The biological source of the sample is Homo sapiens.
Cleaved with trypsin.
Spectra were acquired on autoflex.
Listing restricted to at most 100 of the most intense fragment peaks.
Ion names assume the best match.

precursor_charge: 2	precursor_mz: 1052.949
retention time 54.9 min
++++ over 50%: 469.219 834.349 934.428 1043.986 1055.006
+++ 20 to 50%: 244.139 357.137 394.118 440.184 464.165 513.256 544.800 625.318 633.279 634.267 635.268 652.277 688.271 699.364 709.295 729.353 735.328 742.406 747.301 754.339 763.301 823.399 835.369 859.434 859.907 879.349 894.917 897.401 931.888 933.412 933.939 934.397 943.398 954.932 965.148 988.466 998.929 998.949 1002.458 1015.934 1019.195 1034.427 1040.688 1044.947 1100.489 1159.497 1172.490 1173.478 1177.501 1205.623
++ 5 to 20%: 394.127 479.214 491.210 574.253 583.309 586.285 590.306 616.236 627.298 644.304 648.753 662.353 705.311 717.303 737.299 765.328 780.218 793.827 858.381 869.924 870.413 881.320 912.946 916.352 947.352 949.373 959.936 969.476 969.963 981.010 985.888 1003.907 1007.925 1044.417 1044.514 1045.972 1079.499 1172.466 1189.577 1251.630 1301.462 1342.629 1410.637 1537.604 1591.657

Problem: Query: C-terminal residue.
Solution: R = arginine.

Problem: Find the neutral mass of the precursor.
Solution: That works out to 2103.883 Da: (m/z − 1.00728) × 2.

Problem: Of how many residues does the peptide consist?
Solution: It has 18 residues.

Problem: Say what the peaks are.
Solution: 834.349 is b7; 469.219 is y3; 933.412 is b8; 634.267 is b5; 1159.497 is b10-H2O; 931.888 is y16++; 1172.490 is y10; 625.318 is y5; 763.301 is b6; 1177.501 is b10; 1537.604 is b14; 793.827 is y14++; 1044.417 is prec-NH3++

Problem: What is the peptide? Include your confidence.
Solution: LEFEDEAVEDSESGVYMR
How sure: very high
Other possibilities: n/a

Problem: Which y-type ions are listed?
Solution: y3, y5, y10, y14 and y16.

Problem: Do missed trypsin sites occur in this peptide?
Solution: None present.

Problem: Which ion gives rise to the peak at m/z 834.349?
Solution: m/z 834.349 corresponds to b7, i.e. the first 7 residues (LEFEDEA), charge 1+.